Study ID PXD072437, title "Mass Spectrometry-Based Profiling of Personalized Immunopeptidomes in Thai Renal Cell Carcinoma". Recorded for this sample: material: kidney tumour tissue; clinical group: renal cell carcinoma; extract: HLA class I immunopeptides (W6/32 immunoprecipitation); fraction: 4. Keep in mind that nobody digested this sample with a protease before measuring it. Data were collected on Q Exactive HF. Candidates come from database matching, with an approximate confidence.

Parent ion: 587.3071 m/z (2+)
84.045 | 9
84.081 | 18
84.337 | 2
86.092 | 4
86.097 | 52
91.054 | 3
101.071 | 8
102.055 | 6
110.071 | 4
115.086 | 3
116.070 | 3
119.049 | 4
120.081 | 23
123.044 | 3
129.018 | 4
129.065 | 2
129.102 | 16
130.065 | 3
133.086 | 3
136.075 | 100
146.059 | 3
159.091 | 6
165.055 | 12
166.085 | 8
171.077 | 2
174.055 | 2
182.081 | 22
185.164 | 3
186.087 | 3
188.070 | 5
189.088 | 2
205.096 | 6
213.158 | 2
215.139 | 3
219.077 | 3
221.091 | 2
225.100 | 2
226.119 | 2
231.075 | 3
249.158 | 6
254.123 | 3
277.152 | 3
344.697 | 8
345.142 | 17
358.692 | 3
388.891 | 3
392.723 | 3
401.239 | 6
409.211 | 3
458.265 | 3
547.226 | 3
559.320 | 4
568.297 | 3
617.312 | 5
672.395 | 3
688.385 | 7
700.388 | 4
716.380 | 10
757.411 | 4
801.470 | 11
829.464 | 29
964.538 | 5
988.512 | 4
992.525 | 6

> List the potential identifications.
GQFRQVLYY (prob. 99%)

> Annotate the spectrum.
imm(Y): 136.075
imm(L/I): 86.097
b7: 829.464
imm(F): 120.081
y1: 182.081
y2: 345.142
a7: 801.470
b6: 716.380
imm(Q-17): 84.045
imm(Q): 101.071
a6: 688.385
b8: 992.525
internal LY-28: 249.158
a8: 964.538
b5: 617.312
y7: 988.512
b6^2: 358.692
b2: 186.087
internal LY: 277.152
internal VL-28: 185.164
internal VL: 213.158

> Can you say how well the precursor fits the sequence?
Using the theoretical m/z of 587.3062, one obtains an error of +1.5 ppm.

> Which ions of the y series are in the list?
y1, y2 and y7.

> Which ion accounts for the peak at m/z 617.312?
For m/z 617.312, the assignment is b5: the first 5 residues (GQFRQ), charge 1+.

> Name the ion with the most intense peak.
Peak m/z 136.075 -> imm(Y): the immonium ion of tyrosine.